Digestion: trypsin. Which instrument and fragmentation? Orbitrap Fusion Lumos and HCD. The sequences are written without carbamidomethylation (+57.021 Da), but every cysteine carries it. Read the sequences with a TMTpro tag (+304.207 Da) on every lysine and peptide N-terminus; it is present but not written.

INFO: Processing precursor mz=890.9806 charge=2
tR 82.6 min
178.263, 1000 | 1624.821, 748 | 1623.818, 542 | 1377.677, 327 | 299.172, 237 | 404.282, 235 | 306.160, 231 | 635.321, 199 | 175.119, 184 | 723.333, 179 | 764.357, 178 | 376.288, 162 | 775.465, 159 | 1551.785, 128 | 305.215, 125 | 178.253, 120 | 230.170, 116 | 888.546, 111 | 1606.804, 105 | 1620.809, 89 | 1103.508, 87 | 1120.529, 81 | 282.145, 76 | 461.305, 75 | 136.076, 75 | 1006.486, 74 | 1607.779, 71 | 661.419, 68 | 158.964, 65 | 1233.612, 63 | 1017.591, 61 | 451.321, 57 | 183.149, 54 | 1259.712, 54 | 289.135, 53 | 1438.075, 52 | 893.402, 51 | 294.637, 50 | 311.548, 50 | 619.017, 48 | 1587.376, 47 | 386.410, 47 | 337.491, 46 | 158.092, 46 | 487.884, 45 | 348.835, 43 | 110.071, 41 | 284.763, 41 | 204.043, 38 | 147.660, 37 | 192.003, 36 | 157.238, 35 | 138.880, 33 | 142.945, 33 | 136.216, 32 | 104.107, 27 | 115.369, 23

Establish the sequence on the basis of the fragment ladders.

A neutral mass of 1779.947 Da follows from the precursor at m/z 890.9806 with charge 2+.

From the C-terminus, the y series, with water plus one proton (19.018) as its origin:
y1 175.119: +156.101 = R
y2 306.160: +131.041 = M
y 635.321: +329.161 = a stretch that the mass alone does not identify
y 764.357: +129.036 = E
y 893.402: +129.045 = E
y 1006.486: +113.084 = L/I
y 1120.529: +114.043 = N
y 1233.612: +113.083 = L/I
y 1377.677: +144.065 = a gap consistent with G + S
Gap between the last y ion and the whole peptide (MH+): 403.28 = V with the terminal +304.21

b ladder, read from the N-terminal end, beginning with a proton (1.007):
b1 404.282: +403.275 = V with the terminal +304.21
b2 461.305: +57.023 = G
b4 661.419: +200.114 = a gap consistent with L/I + S, or T + V
b5 775.465: +114.046 = N
b6 888.546: +113.081 = L/I
b7 1017.591: +129.045 = E
b9 1259.712: +242.121 = a gap consistent with E + L/I, or N + Q

From b 461.305, y 1233.612 and the neutral mass: 87.04 = S
From b 1259.712, y 635.321 and the neutral mass: 113.07 = L/I
From b 1259.712, y 306.160 and the neutral mass: 216.09 = a gap consistent with D + T, or E + S

The steps fix VGSLNLEEL[216.09]MR, where a mass stands for residues that they leave open. I and L are not distinguished.

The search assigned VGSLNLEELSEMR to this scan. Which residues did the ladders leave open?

216.09 Da is SE, whose residues add up to 216.075.
Peptide mass: 1779.936 Da (calculated).

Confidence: 99%
Peak annotations:
  1377.677 y12+
  404.282 b1+
  306.160 y2+
  635.321 y5+
  175.119 y1+
  764.357 y6+
  376.288 a1+
  775.465 b5+
  305.215 tag ion
  888.546 b6+
  1103.508 y9-NH3+
  1120.529 y9+
  461.305 b2+
  1006.486 y8+
  661.419 b4+
  1233.612 y10+
  1017.591 b7+
  1259.712 b9+
  289.135 y2-NH3+
  893.402 y7+
  158.092 y1-NH3+